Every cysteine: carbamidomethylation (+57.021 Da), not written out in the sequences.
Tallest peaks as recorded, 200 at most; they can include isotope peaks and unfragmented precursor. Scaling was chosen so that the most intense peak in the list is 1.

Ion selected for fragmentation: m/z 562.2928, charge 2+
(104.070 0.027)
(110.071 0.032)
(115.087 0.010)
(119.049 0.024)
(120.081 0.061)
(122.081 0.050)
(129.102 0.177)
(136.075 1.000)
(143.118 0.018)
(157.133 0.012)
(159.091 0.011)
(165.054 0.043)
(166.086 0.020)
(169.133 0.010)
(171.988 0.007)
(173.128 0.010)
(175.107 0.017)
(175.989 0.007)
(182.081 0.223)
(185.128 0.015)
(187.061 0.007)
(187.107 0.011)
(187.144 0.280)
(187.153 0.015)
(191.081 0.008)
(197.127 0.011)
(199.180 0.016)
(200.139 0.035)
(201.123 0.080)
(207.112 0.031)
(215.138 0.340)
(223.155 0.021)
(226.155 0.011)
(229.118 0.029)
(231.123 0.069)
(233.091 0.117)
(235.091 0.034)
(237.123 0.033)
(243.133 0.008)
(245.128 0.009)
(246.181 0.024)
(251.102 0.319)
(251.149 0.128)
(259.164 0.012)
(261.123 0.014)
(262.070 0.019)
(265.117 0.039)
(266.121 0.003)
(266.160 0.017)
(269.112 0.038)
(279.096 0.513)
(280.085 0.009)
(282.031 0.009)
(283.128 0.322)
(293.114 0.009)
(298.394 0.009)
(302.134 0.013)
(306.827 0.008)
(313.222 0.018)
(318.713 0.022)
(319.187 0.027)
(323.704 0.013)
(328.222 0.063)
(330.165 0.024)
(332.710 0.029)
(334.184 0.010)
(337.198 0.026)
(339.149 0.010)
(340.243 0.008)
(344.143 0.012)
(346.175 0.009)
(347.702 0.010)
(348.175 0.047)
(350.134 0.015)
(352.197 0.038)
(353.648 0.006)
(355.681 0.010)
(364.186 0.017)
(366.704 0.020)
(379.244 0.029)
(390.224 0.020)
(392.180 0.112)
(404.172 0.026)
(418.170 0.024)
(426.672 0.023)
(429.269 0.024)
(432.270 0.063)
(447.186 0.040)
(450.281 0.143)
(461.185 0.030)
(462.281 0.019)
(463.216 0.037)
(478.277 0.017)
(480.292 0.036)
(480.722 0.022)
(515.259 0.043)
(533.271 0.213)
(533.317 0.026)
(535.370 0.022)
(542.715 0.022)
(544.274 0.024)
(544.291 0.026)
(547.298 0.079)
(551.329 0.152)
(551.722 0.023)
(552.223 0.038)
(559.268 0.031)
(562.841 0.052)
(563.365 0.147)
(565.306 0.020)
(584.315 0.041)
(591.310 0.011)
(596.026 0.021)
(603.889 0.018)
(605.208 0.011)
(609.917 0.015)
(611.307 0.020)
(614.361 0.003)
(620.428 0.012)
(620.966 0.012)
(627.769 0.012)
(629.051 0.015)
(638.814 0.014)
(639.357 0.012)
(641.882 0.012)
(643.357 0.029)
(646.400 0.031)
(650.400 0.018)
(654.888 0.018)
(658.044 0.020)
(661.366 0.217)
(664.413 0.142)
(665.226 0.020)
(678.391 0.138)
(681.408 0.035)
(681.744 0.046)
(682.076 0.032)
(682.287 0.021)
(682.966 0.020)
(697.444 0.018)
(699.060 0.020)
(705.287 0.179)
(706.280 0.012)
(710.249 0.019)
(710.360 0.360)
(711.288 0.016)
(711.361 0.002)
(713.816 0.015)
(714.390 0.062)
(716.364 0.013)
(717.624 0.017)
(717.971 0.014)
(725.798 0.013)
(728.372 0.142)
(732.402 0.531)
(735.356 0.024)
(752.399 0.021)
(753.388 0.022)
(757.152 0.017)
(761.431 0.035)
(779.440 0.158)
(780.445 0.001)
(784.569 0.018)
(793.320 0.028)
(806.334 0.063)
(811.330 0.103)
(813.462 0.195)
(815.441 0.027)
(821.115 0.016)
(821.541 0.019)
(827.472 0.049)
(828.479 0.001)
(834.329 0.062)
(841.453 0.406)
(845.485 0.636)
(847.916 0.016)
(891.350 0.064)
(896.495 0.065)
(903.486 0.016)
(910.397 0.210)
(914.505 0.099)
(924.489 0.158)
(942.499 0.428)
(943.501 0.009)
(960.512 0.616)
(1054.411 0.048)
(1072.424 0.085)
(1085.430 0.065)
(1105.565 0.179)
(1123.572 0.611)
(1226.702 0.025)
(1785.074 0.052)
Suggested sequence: YDIAKHLTY
Probability: 99%
Mods: none
Elemental formula: C53H78N12O15
Monoisotopic mass: 1122.5710 Da
Precursor error: +0.1 ppm
Bond coverage: 8 of 8
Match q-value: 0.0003
Precursor neutral mass: 1122.571 Da
Order not shown by the fragments: none
Fragment annotation: 182.081 = y(1), 283.128 = y(2), 533.271 = y(4), 661.366 = y(5), 732.402 = y(6), 366.704 = y(6)(2+), 845.485 = y(7), 960.512 = y(8), 279.096 = b(2), 392.180 = b(3), 463.216 = b(4), 591.310 = b(5), 728.372 = b(6), 841.453 = b(7), 942.499 = b(8), 265.117 = y(2)-H2O, 515.259 = y(4)-H2O, 643.357 = y(5)-H2O, 714.390 = y(6)-H2O, 827.472 = y(7)-H2O, 710.360 = b(6)-H2O, 355.681 = b(6)-H2O(2+), 924.489 = b(8)-H2O, 251.102 = a(2), 364.186 = a(3), 813.462 = a(7), 914.505 = a(8), 1123.572 = p, 157.133 = IA-CO internal, 185.128 = IA internal, 187.144 = LT-CO internal, 197.127 = LT-H2O internal, 200.139 = AK internal, 201.123 = DI-CO internal, 215.138 = LT internal, 223.155 = HL-CO internal, 229.118 = DI internal, 251.149 = HL internal, 266.160 = KH internal, 313.222 = IAK internal, 334.184 = HLT-H2O internal, 337.198 = AKH internal, 352.197 = HLT internal, 379.244 = KHL internal, 450.281 = IAKH internal, 480.292 = KHLT internal, 110.071 = Imm-H, 136.075 = Imm-Y, 266.121 = y(2)-H2O 13C, 711.361 = b(6)-H2O 13C, 828.479 = y(7)-H2O 13C, 943.501 = b(8) 13C

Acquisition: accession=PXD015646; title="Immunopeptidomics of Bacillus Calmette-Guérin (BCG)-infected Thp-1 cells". Digestion enzyme: none used. For these measurements the instrument was Orbitrap Fusion Lumos.